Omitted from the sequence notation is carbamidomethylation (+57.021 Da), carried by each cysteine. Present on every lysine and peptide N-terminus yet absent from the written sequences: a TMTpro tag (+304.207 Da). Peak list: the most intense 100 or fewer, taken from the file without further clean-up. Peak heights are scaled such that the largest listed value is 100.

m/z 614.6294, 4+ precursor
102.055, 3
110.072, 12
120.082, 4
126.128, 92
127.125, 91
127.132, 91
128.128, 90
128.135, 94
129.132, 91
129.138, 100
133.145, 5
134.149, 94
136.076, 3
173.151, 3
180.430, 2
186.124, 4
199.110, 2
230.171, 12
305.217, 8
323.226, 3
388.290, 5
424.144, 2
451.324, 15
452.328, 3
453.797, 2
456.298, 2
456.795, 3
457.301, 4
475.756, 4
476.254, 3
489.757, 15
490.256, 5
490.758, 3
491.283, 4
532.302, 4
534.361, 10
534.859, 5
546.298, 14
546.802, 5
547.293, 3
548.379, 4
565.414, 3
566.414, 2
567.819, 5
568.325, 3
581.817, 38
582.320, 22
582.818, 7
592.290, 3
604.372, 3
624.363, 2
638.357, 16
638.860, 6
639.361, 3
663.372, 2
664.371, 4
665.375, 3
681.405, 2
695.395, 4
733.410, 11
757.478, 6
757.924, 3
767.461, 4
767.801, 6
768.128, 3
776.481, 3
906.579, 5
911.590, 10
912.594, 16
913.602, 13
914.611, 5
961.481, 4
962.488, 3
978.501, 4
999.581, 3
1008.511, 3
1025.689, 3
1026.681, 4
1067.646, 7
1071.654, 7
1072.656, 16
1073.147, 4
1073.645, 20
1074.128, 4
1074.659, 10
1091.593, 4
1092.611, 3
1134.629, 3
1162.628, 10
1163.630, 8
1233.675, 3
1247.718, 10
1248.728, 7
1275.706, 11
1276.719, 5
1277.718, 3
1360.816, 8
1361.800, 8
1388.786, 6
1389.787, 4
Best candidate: RVCEEIAIIPSKK, 0.99
Modified residues: only the fixed ones
Chemical formula: C91[13C]21H194N22[15N]6O29S
Precursor mass error: +2.9 ppm
Explained intensity: 76%
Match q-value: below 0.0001
Source protein: Small ribosomal subunit protein eS17 (Rps17, P63276)
Position in protein: 33-45
Order not fixed by the main ion series: R1-E5, P10-K12
Ion assignments:
| m/z | ion |
|---|---|
| 102.055 | Imm-E |
| 126.128 | tag reporter |
| 127.125 | tag reporter |
| 127.132 | tag reporter |
| 128.128 | tag reporter |
| 128.135 | tag reporter |
| 129.132 | tag reporter |
| 129.138 | tag reporter |
| 133.145 | tag reporter |
| 134.149 | tag reporter |
| 305.217 | tag ion |
| 451.324 | y1 |
| 452.328 | y1 iso1 |
| 489.757 | b5++ |
| 490.256 | b5++ iso1 |
| 490.758 | b5++ iso2 |
| 534.361 | y4++ |
| 534.859 | y4++ iso1 |
| 546.298 | b6++ |
| 546.802 | b6++ iso1 |
| 581.817 | b7++ |
| 582.320 | b7++ iso1 |
| 582.818 | b7++ iso2 |
| 638.357 | b8++ |
| 638.860 | b8++ iso1 |
| 639.361 | b8++ iso2 |
| 961.481 | b5-NH3 |
| 962.488 | b5-NH3 iso1 |
| 978.501 | b5 |
| 1091.593 | b6 |
| 1134.629 | a7 |
| 1162.628 | b7 |
| 1163.630 | b7 iso1 |
| 1247.718 | a8 |
| 1248.728 | a8 iso1 |
| 1275.706 | b8 |
| 1276.719 | b8 iso1 |
| 1277.718 | b8 iso2 |
| 1388.786 | b9 |
| 1389.787 | b9 iso1 |

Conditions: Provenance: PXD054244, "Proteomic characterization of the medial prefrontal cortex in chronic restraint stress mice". The sample derives from Mus musculus. Sample details: material: medial prefrontal cortex. The peptides come from proteins digested with trypsin. Measured on Orbitrap Fusion Lumos.